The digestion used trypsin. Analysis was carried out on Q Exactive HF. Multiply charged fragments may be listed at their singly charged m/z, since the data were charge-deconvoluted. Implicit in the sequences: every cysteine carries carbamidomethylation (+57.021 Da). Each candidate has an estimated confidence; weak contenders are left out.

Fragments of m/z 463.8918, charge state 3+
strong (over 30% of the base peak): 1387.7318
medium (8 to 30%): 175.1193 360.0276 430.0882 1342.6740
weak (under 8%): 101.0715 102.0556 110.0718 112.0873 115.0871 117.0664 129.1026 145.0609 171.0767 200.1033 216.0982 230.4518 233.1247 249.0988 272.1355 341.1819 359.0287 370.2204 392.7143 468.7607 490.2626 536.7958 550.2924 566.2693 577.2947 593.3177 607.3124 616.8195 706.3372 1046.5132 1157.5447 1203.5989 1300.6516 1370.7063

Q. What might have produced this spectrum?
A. SGAQPDKESTVDR (prob. 0.99)

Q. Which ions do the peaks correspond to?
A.
- 175.1193: y1
- 1046.5132: y9
- 577.2947: y5
- 145.0609: b2
- 216.0982: b3
- 706.3372: y6
- 101.0715: immonium Q
- 1157.5447: y10-NH3
- 117.0664: a2
- 102.0556: immonium E
- 272.1355: y2-H2O
- 490.2626: y4
- 112.0873: immonium R-NH3

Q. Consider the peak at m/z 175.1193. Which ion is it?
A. The ion observed at m/z 175.1193 is y1. It represents the last residue (R), charge 1+.

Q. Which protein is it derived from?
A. E3 ubiquitin-protein ligase RBBP6 (Rbbp6, P97868), residues 1422 to 1434.

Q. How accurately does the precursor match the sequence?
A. theoretical_mz=463.8917; error=+0.3 ppm.

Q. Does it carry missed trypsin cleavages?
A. The enzyme failed to cut after K7, giving a count of 1.